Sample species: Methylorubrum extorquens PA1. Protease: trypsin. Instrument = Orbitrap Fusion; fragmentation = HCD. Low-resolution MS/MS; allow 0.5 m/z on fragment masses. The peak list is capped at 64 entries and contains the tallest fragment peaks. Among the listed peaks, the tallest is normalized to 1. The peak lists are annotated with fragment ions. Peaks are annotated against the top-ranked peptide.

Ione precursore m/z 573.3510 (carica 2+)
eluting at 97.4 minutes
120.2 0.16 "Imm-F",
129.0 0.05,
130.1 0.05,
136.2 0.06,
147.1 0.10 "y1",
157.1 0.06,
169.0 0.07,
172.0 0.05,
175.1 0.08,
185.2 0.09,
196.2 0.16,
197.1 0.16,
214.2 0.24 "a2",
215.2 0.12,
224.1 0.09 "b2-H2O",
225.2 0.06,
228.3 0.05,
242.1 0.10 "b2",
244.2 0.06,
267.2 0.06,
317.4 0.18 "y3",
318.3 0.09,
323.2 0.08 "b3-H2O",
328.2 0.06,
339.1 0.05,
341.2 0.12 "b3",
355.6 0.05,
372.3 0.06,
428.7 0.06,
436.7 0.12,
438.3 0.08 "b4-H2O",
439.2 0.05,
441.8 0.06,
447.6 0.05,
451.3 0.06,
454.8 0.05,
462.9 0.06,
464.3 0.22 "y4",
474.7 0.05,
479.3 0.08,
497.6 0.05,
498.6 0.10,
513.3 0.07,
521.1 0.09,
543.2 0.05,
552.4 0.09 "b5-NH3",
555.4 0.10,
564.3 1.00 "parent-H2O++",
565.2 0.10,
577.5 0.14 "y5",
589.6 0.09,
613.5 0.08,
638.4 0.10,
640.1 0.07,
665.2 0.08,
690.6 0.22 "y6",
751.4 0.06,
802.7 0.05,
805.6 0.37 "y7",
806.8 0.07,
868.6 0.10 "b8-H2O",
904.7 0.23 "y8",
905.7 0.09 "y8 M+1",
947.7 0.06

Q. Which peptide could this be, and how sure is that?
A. QIVDLLFGLK
Estimated probability: 0.99

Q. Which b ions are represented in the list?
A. b2 and b3.